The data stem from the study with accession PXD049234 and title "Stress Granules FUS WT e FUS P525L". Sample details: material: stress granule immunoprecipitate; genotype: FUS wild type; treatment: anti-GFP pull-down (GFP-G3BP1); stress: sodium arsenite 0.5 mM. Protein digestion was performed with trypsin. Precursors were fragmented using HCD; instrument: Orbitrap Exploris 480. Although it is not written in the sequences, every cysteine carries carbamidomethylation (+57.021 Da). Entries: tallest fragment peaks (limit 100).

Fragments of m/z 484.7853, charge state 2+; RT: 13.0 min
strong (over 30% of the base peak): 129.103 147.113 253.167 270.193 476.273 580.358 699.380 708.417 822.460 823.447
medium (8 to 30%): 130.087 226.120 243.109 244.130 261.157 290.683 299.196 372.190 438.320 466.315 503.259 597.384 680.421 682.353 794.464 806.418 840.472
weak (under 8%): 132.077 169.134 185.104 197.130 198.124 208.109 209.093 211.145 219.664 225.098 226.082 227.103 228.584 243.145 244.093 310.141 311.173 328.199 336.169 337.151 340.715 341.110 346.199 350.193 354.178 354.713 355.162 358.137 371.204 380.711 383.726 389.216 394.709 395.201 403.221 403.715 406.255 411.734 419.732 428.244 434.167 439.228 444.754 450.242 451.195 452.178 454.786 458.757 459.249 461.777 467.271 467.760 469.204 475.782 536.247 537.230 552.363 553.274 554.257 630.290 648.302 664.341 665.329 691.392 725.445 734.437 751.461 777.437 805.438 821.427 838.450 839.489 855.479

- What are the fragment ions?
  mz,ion
129.103,y1-H2O+
130.087,y1-NH3+
147.113,y1+
169.134,internal PV-CO
197.130,internal PV
243.109,internal NQ
243.145,y2-H2O+
244.130,y2-NH3+
253.167,b2-NH3+
261.157,y2+
270.193,b2+
290.683,b5++
311.173,internal PVN
346.199,b6-NH3++
350.193,y6++
354.713,b6++
371.204,y3-H2O+
372.190,y3-NH3+
389.216,y3+
403.221,b7-NH3++
411.734,b7++
419.732,y7-NH3++
428.244,y7++
438.320,a4+
439.228,internal PVNQ
466.315,b4+
467.271,internal RPVN
475.782,p-H2O++
476.273,p-NH3++
503.259,y4+
552.363,a5+
553.274,internal PVNQN
580.358,b5+
680.421,a6+
682.353,y6-NH3+
691.392,b6-NH3+
699.380,y6+
708.417,b6+
794.464,a7+
805.438,b7-NH3+
822.460,b7+
838.450,y7-NH3+
855.479,y7+

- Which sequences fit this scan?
  1. LRPVNQNK | very strong, 99%

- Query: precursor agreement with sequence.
  Theoretical m/z 484.7854; mass error -0.3 ppm.